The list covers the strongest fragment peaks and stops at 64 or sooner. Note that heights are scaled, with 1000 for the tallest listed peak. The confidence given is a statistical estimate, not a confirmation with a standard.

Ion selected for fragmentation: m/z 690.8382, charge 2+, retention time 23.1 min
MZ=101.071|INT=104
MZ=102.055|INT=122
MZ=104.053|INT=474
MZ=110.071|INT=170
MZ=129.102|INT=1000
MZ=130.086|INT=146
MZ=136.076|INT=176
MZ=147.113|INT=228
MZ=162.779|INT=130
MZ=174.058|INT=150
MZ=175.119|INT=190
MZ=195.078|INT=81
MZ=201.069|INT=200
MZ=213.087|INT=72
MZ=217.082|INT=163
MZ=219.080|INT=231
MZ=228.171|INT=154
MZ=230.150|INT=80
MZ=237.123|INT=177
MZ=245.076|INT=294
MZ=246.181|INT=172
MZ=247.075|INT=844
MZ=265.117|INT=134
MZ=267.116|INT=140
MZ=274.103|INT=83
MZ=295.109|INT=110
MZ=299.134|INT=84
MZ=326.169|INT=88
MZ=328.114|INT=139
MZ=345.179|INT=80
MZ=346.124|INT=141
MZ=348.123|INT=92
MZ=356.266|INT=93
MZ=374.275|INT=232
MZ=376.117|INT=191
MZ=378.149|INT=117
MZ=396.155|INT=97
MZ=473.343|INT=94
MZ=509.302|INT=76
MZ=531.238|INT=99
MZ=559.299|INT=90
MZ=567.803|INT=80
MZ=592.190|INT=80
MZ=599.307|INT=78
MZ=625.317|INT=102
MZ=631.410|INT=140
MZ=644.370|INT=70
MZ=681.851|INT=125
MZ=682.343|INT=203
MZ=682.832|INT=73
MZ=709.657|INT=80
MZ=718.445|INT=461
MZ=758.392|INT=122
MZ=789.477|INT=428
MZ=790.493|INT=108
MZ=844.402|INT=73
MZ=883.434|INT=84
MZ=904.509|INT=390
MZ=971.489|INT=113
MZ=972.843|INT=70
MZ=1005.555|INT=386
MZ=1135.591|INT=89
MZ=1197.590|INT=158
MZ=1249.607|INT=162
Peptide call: MDETDASSAVKVK, near certain
Modified residues: none; Explained intensity: 62%; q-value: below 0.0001; Source protein: TAR DNA-binding protein 43 (TARDBP, Q13148); Location: 85-97; Precursor neutral mass: 1379.662 Da
Identified fragments: 147.113 is y1, 246.181 is y2, 374.275 is y3, 473.343 is y4, 631.410 is y6, 718.445 is y7, 789.477 is y8, 904.509 is y9, 1005.555 is y10, 567.803 is y11++, 625.317 is y12++, 247.075 is b2, 376.117 is b3, 592.190 is b5, 129.102 is y1-H2O, 130.086 is y1-NH3, 228.171 is y2-H2O, 356.266 is y3-H2O, 219.080 is a2, 348.123 is a3, 217.082 is internal-TD, 245.076 is internal-DE, 274.103 is internal-DAS, 328.114 is internal-DET-H2O, 346.124 is internal-DET, 102.055 is immonium E, 104.053 is immonium M

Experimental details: The sample was sourced from Homo sapiens. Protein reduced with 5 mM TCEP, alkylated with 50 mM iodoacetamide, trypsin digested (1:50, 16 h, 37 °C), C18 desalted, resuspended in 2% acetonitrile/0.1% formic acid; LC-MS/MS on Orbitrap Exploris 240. Proteins were cut into peptides with trypsin. Peptides were fragmented with HCD and the spectra were recorded on Orbitrap Exploris 240.